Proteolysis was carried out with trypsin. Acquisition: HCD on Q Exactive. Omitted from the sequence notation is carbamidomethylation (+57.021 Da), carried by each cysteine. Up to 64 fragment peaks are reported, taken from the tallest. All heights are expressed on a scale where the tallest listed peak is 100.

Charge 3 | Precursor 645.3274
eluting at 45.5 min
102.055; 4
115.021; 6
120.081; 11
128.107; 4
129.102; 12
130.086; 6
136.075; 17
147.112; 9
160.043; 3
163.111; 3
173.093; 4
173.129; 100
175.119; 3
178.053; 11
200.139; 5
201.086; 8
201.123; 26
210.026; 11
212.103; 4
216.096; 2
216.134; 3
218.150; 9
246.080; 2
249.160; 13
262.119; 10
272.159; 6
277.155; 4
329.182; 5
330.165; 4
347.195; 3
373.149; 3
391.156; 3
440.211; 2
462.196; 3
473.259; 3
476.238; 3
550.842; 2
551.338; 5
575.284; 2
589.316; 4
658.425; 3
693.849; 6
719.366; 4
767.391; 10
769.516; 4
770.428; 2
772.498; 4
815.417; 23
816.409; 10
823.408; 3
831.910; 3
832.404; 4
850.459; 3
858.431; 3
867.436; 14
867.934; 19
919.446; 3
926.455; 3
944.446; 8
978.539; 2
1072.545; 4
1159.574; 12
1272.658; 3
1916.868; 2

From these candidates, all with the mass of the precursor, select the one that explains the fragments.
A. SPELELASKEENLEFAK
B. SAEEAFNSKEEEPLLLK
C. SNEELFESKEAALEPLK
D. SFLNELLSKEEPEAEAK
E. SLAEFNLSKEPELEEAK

Pick E, SLAEFNLSKEPELEEAK.

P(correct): 99%
What each peak is: 102.055 imm E, 120.081 imm F, 129.102 y1-18, 130.086 y1-17, 147.112 y1, 173.093 int AE-28, 173.129 a2, 200.139 y2-18, 201.086 int AE, 201.123 b2, 216.134 int SK, 218.150 y2, 262.119 int FN, 272.159 b3, 329.182 y3-18, 330.165 y3-17, 347.195 y3, 462.196 int AEFN, 476.238 y4, 589.316 y5, 693.849 y12(2+), 767.391 y13(2+), 815.417 y7, 823.408 y14-17(2+), 831.910 y14(2+), 832.404 y14(2+) isotope, 858.431 y15-18(2+), 867.436 y15(2+), 867.934 y15(2+) isotope, 926.455 y8-18, 944.446 y8, 1072.545 y9, 1159.574 y10, 1272.658 y11